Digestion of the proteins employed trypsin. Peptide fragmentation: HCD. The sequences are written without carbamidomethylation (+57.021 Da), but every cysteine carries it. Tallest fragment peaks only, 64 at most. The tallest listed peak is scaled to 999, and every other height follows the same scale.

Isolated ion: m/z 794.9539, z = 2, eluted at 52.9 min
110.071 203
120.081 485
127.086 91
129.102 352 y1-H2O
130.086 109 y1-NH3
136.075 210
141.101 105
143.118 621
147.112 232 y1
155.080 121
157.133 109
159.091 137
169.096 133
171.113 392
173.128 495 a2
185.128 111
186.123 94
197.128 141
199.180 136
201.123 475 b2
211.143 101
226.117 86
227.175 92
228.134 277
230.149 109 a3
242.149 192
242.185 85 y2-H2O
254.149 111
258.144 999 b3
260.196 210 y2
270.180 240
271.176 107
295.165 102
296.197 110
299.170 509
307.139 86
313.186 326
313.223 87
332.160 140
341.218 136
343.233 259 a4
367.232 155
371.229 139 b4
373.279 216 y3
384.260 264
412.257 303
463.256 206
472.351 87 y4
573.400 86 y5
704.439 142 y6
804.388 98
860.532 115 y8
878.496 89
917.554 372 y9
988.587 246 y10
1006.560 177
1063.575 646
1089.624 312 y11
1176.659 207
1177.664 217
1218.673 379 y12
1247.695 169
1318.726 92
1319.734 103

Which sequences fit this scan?
SLGIETAGGVMTVLIK 0.90; alternatively SLGLETAGGVMTVLIK 0.10

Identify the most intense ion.
It is b3 at m/z 258.144: the first 3 residues (SLG), charge 1+.

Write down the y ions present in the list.
y1, y2, y3, y4, y5, y6, y8, y9, y10, y11 and y12.

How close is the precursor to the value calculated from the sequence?
Referenced to the computed m/z of 794.9526, the error is +1.7 ppm.

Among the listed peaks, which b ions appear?
b2, b3 and b4.